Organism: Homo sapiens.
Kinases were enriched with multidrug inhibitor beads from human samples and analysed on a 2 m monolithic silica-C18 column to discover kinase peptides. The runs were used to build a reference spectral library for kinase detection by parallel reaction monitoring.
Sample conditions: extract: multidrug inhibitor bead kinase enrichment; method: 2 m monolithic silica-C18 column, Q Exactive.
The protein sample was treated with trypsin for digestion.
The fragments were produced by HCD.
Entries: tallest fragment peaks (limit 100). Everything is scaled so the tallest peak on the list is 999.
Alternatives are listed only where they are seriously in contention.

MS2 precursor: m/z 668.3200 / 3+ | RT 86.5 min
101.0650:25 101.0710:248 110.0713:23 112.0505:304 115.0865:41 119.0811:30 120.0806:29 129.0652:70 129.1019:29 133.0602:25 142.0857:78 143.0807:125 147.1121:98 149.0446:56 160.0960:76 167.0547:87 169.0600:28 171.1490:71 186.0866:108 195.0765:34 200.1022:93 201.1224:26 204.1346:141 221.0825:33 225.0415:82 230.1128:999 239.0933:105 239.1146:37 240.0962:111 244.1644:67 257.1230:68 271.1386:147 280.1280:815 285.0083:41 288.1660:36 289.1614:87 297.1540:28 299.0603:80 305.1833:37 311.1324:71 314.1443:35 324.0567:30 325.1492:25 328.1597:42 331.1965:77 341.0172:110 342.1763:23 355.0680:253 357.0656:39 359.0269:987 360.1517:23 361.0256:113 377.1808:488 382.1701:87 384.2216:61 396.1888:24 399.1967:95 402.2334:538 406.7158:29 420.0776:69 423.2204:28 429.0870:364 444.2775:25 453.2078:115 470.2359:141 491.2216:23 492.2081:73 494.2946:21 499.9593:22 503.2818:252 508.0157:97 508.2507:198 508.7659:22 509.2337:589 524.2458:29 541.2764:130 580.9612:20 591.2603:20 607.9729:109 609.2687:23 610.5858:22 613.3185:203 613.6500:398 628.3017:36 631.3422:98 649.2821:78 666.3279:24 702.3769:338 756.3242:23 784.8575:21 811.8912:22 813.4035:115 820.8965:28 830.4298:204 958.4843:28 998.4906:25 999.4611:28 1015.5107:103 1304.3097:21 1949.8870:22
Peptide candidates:
1) AAQQAASSSGQGQQAQTPTGK at M+1 (60%)
2) AAQQAASSSGQ(+0.98)GQQAQTPTGK (25%)
Either deamidation, or the instrument picked a heavier isotope.
Protein match: Casein kinase I isoform alpha (CSNK1A1, P48729)
Position in protein: 305-325
Species: Homo sapiens
Identified fragments (first sequence): 147.11 = y1+ | 204.13 = y2+ | 305.18 = y3+ | 402.23 = y4+ | 503.28 = y5+ | 631.34 = y6+ | 702.38 = y7+ | 830.43 = y8+ | 958.48 = y9+ | 1015.51 = y10+ | 143.08 = b2+ | 271.14 = b3+ | 399.20 = b4+ | 470.24 = b5+ | 541.28 = b6+ | 628.30 = b7+ | 129.10 = y1-H2O+ | 384.22 = y4-H2O+ | 613.32 = y6-H2O+ | 813.40 = y8-NH3+ | 406.72 = y8-H2O++ | 998.49 = y10-NH3+ | 382.17 = b4-NH3+ | 453.21 = b5-NH3+ | 524.25 = b6-NH3+ | 115.09 = a2+ | 230.11 = int. AAS | 314.14 = int. QGQ | 328.16 = int. AQQ | 360.15 = int. SSGQ | 101.07 = Imm-Q